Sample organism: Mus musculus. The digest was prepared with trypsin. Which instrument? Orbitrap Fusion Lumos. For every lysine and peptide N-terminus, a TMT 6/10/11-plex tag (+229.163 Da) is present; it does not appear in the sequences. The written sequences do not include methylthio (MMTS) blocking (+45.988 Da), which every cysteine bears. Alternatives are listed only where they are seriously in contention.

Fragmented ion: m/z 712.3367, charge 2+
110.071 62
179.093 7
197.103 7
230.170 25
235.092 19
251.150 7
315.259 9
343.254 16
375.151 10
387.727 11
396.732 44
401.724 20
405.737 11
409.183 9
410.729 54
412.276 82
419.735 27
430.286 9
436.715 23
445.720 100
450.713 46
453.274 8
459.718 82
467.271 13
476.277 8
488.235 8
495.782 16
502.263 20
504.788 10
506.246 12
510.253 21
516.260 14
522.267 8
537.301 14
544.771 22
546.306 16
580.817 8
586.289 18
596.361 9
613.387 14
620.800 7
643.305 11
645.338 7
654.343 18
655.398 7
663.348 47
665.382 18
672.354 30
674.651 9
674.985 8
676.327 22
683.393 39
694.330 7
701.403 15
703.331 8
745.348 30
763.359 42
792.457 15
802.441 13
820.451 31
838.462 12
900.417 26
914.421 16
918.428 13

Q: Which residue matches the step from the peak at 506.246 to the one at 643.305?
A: The match is histidine (H): gap 137.059, residue mass 137.059.

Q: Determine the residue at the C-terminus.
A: Glutamate, E.

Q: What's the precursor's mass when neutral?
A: 1422.659 Da, obtained as 2 × (m/z − 1.00728).

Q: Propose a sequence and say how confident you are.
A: LS[Phospho]PSSHIGTSE, probability 0.99

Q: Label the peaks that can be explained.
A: 110.071 -> immonium H | 230.170 -> cleaved tag | 235.092 -> y2 | 251.150 -> int HI | 315.259 -> a1 | 343.254 -> b1 | 375.151 -> y4-H2O | 409.183 -> int PSSH | 410.729 -> b6-H3PO4 2+ | 412.276 -> b2-H3PO4 | 450.713 -> b6-H2O 2+ | 459.718 -> b6 2+ | 467.271 -> b7-H3PO4 2+ | 488.235 -> y5-H2O | 495.782 -> b8-H3PO4 2+ | 506.246 -> y5 | 510.253 -> b2 | 516.260 -> b7 2+ | 522.267 -> int PSSHI | 544.771 -> b8 2+ | 546.306 -> b9-H3PO4 2+ | 586.289 -> b9-H2O 2+ | 596.361 -> b4-H3PO4 | 643.305 -> y6 | 663.348 -> precursor-H3PO4 2+ | 676.327 -> b4-H2O | 683.393 -> b5-H3PO4 | 703.331 -> precursor-H2O 2+ | 763.359 -> b5-H2O | 820.451 -> b6-H3PO4 | 900.417 -> b6-H2O | 914.421 -> y9 | 918.428 -> b6

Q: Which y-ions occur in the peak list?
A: y2, y5, y6 and y9.